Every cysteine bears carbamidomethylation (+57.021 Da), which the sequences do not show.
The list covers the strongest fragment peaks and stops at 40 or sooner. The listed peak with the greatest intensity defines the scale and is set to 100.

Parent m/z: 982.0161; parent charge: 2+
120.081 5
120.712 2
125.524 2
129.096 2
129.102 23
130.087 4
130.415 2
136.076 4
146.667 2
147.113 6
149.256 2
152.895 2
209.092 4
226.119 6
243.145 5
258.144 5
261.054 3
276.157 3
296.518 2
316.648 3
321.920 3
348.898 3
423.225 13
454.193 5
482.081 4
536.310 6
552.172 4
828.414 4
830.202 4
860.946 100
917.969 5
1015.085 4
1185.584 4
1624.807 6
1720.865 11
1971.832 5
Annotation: 860.946 (y15++), 129.102 (y1-H2O+), 423.225 (y3+), 1720.865 (y15+), 536.310 (y4+), 147.113 (y1+), 226.119 (b2-NH3+), 243.145 (b2+), 120.081 (F immonium), 258.144 (y2-H2O+), 917.969 (y16++), 454.193 (int(PPSGD)), 136.076 (Y immonium), 828.414 (y6+), 130.087 (y1-NH3+), 276.157 (y2+)
Best match: KNPPSGDLLNVYELFEK
Conf.: 0.90
Close rivals: n/a
Formula: C90H139N21O28
Calculated mass: 1962.0098 Da
Error: +4.0 ppm
Matched intensity: 77%
Cleavages seen: 7 of 16
Protein match: BEN domain-containing protein 3 (BEND3, Q5T5X7)
Location: 142-158
Precursor neutral mass: 1962.018 Da
Order taken from the database: P3-V11, Y12-E13

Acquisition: Organism of origin: Homo sapiens. The enzyme used for digestion was trypsin. Fragmentation was done with HCD.